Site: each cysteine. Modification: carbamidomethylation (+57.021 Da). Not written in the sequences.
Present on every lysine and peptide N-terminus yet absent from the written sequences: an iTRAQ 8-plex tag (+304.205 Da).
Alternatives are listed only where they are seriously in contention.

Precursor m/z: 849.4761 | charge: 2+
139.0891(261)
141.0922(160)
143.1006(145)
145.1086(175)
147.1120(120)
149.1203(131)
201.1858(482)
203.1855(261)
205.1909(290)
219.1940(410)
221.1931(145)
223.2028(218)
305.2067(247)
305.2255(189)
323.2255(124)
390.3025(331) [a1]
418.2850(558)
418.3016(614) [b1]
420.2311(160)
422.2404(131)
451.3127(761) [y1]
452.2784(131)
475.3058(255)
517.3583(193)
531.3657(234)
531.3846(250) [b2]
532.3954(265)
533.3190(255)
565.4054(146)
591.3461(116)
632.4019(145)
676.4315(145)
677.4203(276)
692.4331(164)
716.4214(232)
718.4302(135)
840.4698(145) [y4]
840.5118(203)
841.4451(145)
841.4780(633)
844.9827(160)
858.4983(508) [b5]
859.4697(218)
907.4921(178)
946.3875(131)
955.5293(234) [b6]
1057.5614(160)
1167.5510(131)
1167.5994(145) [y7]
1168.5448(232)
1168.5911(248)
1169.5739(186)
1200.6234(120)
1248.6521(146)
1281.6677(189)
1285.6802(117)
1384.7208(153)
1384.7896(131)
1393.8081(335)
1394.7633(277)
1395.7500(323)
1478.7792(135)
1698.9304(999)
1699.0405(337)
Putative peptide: LLPDDPYEK (98%)
Chemical formula: C64[13C]14H124N16[15N]2O23 | Theoretical neutral mass: 1696.9497 Da | Precursor error: -7.1 ppm | Explained intensity: 19% | Backbone bonds with an ion: 5 of 8 | Taxon: Felis catus | Precursor neutral mass: 1696.938 Da

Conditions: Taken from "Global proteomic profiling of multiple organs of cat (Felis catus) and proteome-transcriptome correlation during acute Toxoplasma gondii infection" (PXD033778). Sample source (organism): Felis catus. Enzyme: trypsin. The instrument used was TripleTOF 5600.